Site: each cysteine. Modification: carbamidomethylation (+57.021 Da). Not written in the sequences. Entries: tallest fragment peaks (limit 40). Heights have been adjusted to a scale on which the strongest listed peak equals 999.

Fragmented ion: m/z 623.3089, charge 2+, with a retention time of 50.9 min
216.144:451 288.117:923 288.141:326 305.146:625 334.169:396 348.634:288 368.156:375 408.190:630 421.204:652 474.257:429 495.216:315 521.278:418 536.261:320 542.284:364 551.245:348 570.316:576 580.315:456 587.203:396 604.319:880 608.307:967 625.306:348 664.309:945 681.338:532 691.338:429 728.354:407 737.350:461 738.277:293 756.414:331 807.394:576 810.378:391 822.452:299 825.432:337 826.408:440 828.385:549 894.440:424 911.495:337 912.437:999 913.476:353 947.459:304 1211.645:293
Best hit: GYLSPYFITNA (confidence 0.99)
Modifications: none | Chemical formula: C60H84N12O17 | Calculated monoisotopic mass: 1244.6077 Da | Mass error: -3.6 ppm | Backbone bonds with an ion: 5 of 10 | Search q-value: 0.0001 | Order not shown by the fragments: G1-L3, Y6-F7, T9-A11
Peaks accounted for:
912.44	y8
288.12	y3-NH3
421.20	b4
408.19	internal-PYF
305.15	y3
807.39	y7-H2O
828.39	b7
728.35	y6
334.17	b3
810.38	b7-H2O
495.22	internal-SPYF

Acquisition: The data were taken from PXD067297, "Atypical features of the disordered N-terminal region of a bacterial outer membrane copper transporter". The sample analysed here came from Caulobacter vibrioides NA1000. Recorded for this sample: strain: NA1000; medium: PYE. The protein sample was treated with trypsin for digestion. Instrument | timsTOF Pro.